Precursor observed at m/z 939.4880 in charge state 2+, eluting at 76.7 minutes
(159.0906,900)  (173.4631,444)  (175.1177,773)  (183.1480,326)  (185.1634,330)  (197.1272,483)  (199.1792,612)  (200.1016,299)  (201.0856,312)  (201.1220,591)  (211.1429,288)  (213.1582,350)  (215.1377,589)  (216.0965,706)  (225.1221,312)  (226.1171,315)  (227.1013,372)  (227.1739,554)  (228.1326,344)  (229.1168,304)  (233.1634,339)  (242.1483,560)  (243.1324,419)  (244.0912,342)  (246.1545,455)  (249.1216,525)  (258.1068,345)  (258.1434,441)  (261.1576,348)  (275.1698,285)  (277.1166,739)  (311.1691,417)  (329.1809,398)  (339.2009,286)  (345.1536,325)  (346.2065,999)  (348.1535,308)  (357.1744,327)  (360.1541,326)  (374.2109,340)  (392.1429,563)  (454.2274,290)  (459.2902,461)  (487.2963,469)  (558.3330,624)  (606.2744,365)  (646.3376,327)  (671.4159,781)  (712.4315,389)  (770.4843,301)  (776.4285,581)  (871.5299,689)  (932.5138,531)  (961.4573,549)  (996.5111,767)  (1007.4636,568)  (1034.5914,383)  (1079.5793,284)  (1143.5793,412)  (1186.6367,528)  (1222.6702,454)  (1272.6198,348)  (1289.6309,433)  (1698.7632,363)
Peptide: GGTFLLNTIWEGEELAK
ID confidence: 90%
Elemental formula: C86H132N20O27
Calculated monoisotopic mass: 1876.9571 Da
Cleavages seen: 4 of 16
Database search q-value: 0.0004
Order taken from the database: G1-T3, F4-I9, W10-E11, E13-K17
Explained peaks: 646.3376 [y6+]; 961.4573 [y8+]; 216.0965 [b3+]; 1289.6309 [b12+]; 201.1220 [y2-NH3+]; 345.1536 [b4-H2O+]; 1272.6198 [b12-NH3+]; 159.0906 [immonium W]

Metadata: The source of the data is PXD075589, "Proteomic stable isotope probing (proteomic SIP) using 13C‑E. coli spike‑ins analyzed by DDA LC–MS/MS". The sample: organism: mouse gut microbiome with Escherichia coli spike-in; material: feces peptides spiked with E. coli peptides; treatment: 13C-labeled E. coli peptide spike-in; dose: 50 atom% 13C. The proteins were cleaved with trypsin. The measurements used Orbitrap Fusion as the mass spectrometer and HCD for fragmentation.